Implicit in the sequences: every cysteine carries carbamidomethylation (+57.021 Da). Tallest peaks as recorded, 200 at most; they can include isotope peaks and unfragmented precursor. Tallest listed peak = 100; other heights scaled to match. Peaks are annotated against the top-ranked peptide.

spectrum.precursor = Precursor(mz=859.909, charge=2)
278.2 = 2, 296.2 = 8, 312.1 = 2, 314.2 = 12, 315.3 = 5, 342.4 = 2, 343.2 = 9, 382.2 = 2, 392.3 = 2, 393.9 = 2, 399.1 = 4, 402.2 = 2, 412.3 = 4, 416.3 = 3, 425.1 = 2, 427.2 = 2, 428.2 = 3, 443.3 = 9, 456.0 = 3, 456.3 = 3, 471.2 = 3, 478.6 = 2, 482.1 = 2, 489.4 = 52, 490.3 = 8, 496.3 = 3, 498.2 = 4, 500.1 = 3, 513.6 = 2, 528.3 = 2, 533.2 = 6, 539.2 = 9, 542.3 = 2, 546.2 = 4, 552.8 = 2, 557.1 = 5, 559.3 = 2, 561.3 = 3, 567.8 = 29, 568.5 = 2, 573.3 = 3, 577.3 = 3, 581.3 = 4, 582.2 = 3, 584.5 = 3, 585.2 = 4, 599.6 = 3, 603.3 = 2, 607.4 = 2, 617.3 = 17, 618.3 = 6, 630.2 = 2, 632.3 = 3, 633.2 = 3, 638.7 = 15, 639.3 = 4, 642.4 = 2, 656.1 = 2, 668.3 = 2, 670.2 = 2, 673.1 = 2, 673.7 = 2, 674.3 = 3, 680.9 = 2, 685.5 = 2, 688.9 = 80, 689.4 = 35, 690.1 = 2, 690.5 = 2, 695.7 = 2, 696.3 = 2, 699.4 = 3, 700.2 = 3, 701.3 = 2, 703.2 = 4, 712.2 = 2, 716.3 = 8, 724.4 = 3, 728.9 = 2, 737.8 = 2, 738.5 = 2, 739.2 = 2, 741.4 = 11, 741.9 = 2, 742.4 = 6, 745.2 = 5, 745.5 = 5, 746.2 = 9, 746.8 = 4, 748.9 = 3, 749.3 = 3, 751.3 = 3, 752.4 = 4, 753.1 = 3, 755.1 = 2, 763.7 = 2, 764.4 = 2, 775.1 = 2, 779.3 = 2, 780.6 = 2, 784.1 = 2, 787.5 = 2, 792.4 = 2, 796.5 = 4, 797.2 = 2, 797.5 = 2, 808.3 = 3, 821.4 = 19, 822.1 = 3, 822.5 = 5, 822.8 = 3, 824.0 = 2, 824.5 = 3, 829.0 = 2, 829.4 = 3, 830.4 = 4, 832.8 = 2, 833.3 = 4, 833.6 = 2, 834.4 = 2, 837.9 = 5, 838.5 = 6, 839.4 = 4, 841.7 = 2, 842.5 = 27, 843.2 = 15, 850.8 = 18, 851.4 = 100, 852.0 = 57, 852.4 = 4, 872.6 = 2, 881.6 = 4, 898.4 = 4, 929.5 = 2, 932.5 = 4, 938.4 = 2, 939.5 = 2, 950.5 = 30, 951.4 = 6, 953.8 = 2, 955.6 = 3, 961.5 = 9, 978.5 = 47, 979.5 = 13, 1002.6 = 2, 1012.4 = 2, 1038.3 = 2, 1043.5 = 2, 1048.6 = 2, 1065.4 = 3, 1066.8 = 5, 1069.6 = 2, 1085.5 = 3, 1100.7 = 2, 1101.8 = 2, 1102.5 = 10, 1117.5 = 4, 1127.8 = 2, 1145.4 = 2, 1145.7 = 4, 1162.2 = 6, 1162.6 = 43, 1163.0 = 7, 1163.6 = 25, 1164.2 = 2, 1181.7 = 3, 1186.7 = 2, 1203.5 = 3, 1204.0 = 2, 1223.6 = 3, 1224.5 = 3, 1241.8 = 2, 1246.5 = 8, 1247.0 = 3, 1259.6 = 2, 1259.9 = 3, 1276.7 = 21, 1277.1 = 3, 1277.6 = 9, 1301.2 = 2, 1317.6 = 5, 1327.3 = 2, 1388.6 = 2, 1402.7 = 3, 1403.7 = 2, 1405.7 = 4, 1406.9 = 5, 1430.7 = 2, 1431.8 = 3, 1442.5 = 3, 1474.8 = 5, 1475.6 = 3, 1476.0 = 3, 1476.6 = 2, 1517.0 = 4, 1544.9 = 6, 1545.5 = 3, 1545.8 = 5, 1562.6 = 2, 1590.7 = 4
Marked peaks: {"296.2": "b3-H2O", "314.2": "b3", "392.3": "y4", "443.3": "b4", "489.4": "y5", "490.3": "y5 isotope", "539.2": "b5-H2O", "617.3": "y6", "618.3": "y6 isotope", "638.7": "y12++", "741.4": "a7", "751.3": "b7-H2O", "752.4": "b7-NH3", "764.4": "y7", "821.4": "y8", "850.8": "parent-H2O++", "898.4": "b8", "932.5": "y9-H2O", "938.4": "b9-NH3", "950.5": "y9", "951.4": "y9 isotope", "1048.6": "y10-NH3", "1085.5": "b10-NH3", "1102.5": "b10", "1162.6": "y11", "1276.7": "y12", "1405.7": "y13"}
Assignment: [+27.9949]-ITAENPDEGFKPTSGK (good, 85%)
PTMs: formylation on the N-terminus
Calculated mass: 1717.8159 Da
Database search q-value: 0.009
Protein: Acetyl-CoA carboxylase (AB1Y20_014521, A0AB34IBJ9)
Protein's organism: Prymnesium parvum
Neutral mass: 1717.803 Da

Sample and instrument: This sample is of Prymnesium parvum origin. The sample: strain: 12B1; material: lyophilized cell pellet; extract: tryptic peptides (urea/SDS lysate). The digest was prepared with trypsin. The spectra come from Orbitrap Fusion, and fragmentation was by CID. The fragment scans are low resolution (about ±0.5 m/z).